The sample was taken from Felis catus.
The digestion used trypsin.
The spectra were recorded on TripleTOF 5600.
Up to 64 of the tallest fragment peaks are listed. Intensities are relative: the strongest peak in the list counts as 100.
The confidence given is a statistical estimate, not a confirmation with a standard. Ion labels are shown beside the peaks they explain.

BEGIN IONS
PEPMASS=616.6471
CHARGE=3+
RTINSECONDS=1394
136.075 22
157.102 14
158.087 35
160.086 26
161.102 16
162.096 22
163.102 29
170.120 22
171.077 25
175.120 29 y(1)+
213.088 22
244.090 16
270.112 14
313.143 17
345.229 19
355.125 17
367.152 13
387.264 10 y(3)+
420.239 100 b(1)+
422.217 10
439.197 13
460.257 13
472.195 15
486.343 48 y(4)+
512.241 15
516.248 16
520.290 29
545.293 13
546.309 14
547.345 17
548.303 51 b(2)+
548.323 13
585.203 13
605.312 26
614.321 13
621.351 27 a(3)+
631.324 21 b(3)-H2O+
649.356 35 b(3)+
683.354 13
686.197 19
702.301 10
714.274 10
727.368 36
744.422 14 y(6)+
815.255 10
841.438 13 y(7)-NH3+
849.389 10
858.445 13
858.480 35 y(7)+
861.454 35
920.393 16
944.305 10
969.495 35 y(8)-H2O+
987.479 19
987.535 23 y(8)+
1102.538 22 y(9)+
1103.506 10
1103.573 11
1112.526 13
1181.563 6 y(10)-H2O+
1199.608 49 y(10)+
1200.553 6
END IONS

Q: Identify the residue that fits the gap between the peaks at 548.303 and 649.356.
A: The gap comes to 101.053. The residue that fits is threonine (T), residue mass 101.048.

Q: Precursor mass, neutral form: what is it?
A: 1846.919 Da, calculated as (m/z − 1.00728) × 3.

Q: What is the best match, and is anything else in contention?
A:
1. [iTRAQ8plex]-DQTPDENEEVIVR (99%)